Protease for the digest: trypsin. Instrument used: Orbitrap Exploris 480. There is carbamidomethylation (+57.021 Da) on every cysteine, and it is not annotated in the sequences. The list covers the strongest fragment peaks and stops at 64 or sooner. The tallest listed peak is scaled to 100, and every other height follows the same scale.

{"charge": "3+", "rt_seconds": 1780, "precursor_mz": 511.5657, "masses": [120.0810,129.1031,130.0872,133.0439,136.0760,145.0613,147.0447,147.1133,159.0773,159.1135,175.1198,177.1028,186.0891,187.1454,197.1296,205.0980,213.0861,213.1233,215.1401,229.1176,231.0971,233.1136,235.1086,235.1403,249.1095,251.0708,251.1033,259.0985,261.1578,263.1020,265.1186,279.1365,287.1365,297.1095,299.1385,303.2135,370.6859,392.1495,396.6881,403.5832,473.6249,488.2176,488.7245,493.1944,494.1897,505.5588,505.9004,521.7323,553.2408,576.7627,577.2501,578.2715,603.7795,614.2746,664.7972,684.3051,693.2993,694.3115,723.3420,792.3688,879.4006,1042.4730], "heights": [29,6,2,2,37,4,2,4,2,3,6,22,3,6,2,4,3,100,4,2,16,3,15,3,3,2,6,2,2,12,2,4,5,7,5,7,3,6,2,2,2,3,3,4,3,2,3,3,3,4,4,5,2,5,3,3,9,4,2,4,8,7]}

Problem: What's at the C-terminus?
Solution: R, that is, arginine.

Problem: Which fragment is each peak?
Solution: y1 +R at 175.1198, y2 +K at 303.2135, y4 +CD at 578.2715, y5 +D at 693.2993, y6 +V at 792.3688, y6^2+ at 396.6881, y7 +S at 879.4006, y8 +Y at 1042.4730, y8^2+ at 521.7323, y10^2+ +GQ at 614.2746, y11^2+ +T at 664.7972, b2 +GF at 205.0980, y9-H2O^2+ at 576.7627, y9-NH3^2+ at 577.2501, a2 at 177.1028, prec-H2O^3+ at 505.5588, internal TGQ at 287.1365, imm(F) at 120.0810, imm(C(cam)) at 133.0439, imm(Y) at 136.0760

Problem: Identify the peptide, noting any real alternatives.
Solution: GFTGQYSVDCDKR
Estimated probability: 0.99

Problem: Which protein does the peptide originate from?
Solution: saccharopepsin (AO090003000693, Q2UKS5, Aspergillus oryzae), residues 311 to 323.

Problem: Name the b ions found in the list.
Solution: b2.

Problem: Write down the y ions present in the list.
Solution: y1, y2, y4, y5, y6, y7, y8, y10 and y11.

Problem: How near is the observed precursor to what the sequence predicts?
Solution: Computed m/z 511.5648, giving +1.8 ppm error.